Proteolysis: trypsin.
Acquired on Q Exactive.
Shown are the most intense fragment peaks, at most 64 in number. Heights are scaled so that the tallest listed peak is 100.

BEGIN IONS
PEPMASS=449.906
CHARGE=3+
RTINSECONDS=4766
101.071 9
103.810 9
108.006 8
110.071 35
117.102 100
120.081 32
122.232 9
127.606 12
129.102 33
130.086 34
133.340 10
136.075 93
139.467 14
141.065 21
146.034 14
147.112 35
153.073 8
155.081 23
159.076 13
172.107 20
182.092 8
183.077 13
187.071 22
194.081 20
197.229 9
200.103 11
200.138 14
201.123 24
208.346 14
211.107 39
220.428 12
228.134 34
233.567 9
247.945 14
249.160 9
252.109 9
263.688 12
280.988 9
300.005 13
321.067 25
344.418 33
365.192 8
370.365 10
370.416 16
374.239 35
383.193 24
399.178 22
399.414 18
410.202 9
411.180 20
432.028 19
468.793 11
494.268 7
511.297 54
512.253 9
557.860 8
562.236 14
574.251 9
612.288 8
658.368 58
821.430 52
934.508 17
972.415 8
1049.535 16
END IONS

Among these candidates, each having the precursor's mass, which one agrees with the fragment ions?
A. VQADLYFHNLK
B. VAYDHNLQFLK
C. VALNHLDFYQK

Answer: A
Totals of matched b and y ions: 8 for A, 1 for B and 1 for C.

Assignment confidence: 0.99
Fragment assignments: 147.112 -> y1, 374.239 -> y3, 511.297 -> y4, 658.368 -> y5, 821.430 -> y6, 934.508 -> y7, 1049.535 -> y8, 228.134 -> b2, 129.102 -> y1-H2O, 130.086 -> y1-NH3, 494.268 -> y4-NH3, 211.107 -> b2-NH3, 200.138 -> a2, 159.076 -> AD-CO internal, 172.107 -> QA-CO internal, 187.071 -> AD internal, 200.103 -> QA internal, 252.109 -> HN internal, 365.192 -> HNL internal, 399.178 -> FHN internal, 562.236 -> YFHN internal, 101.071 -> Q immonium, 110.071 -> H immonium, 120.081 -> F immonium, 136.075 -> Y immonium